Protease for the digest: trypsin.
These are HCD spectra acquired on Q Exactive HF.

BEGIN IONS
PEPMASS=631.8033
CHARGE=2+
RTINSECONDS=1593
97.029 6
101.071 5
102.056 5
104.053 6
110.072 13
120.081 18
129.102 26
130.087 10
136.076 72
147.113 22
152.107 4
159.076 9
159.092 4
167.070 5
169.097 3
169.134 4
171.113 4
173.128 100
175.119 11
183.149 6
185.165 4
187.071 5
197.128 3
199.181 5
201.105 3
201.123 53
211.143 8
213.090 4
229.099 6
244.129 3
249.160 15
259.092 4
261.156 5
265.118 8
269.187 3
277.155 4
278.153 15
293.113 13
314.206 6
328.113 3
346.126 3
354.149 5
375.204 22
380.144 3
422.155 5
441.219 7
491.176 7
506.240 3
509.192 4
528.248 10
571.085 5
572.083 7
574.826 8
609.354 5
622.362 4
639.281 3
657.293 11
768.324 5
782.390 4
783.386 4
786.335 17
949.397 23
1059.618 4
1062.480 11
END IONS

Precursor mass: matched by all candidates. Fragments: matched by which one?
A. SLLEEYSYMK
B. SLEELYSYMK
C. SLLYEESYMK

C, that is, SLLYEESYMK.

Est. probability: 99%
Explained peaks: 147.113 -> y1; 278.153 -> y2; 441.219 -> y3; 528.248 -> y4; 657.293 -> y5; 786.335 -> y6; 949.397 -> y7; 1062.480 -> y8; 201.123 -> b2; 314.206 -> b3; 129.102 -> y1-H2O; 130.087 -> y1-NH3; 639.281 -> y5-H2O; 768.324 -> y6-H2O; 173.128 -> a2; 249.160 -> int. LY-CO; 259.092 -> int. EE; 265.118 -> int. YE-CO; 277.155 -> int. LY; 293.113 -> int. YE; 328.113 -> int. EES-H2O; 346.126 -> int. EES; 380.144 -> int. ESY; 422.155 -> int. YEE; 102.056 -> E immonium; 104.053 -> M immonium; 136.076 -> Y immonium